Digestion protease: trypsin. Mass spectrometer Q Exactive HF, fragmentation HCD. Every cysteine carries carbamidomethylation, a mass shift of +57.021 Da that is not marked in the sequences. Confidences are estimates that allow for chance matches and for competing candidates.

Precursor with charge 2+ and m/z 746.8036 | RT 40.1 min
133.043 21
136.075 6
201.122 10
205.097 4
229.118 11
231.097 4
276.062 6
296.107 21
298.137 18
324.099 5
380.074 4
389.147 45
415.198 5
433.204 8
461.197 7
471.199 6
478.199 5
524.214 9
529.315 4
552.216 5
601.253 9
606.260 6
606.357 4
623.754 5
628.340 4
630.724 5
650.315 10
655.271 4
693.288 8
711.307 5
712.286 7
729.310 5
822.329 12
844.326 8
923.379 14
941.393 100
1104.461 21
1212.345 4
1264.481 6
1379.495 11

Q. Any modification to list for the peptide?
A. No, none.

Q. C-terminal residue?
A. Threonine [T].

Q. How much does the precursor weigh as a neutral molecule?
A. 1491.593 Da, calculated as (m/z − 1.00728) × 2.

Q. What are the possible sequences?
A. IDCYPDQHGASET (prob. 0.99)

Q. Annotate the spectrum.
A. 601.253 -> y6; 729.310 -> y7; 941.393 -> y9; 471.199 -> y9 2+; 1104.461 -> y10; 1264.481 -> y11; 1379.495 -> y12; 229.118 -> b2; 389.147 -> b3; 552.216 -> b4; 231.097 -> y2-H2O; 711.307 -> y7-H2O; 712.286 -> y7-NH3; 923.379 -> y9-H2O; 201.122 -> a2; 524.214 -> a4; 276.062 -> internal DC; 296.107 -> internal CY-CO; 324.099 -> internal CY; 478.199 -> internal PDQH; 606.260 -> internal PDQHGA; 133.043 -> immonium C(cam); 136.075 -> immonium Y

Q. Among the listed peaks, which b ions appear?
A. b2, b3 and b4.

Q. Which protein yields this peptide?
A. Sucrase-isomaltase, intestinal (Mgam, A0A571BF69, Mus musculus), residues 2727 to 2739.

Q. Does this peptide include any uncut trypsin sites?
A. It has none.

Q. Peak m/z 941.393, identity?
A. For m/z 941.393, the assignment is y9: the last 9 residues (PDQHGASET), charge 1+.